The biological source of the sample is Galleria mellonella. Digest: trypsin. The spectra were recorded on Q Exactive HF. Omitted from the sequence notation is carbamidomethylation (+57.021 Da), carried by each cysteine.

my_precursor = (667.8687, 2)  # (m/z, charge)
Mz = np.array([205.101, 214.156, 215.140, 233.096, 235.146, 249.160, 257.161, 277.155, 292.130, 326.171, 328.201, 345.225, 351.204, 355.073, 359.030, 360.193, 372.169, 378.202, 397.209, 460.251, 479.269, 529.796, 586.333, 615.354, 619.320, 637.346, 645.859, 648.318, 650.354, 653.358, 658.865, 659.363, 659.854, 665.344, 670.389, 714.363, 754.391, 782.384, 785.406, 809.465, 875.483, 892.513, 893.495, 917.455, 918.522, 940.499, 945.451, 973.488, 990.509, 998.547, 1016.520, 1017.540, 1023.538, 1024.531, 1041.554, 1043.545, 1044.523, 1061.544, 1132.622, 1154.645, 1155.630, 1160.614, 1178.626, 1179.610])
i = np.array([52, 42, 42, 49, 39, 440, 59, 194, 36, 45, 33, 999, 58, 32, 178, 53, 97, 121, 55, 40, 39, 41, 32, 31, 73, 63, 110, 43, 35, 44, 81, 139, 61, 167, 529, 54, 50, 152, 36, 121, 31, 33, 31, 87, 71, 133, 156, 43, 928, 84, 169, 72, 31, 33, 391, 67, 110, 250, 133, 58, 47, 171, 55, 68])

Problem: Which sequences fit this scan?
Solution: YLTMRPIDAVR - 99%

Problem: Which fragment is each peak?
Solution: 205.101 internal TM-CO, 215.140 internal LT, 233.096 internal TM, 249.160 a2, 257.161 y2-NH3, 277.155 b2, 326.171 internal PID, 328.201 y3-NH3, 345.225 y3, 360.193 b3-H2O, 378.202 b3, 397.209 internal PIDA, 460.251 y4, 479.269 y8++, 529.796 y9++, 586.333 y10++, 637.346 a5, 648.318 b5-NH3, 653.358 y6-NH3, 658.865 p-H2O++, 665.344 b5, 670.389 y6, 809.465 y7-NH3, 875.483 b7, 940.499 y8-NH3, 973.488 b8-NH3, 990.509 b8, 1041.554 y9-NH3, 1044.523 b9-NH3, 1061.544 b9, 1132.622 a10, 1154.645 y10-NH3, 1160.614 b10

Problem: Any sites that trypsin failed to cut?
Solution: No missed sites.

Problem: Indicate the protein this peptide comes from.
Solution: Carboxylic ester hydrolase (LOC113509382, A0ABM3MDG1), residues 366 to 376.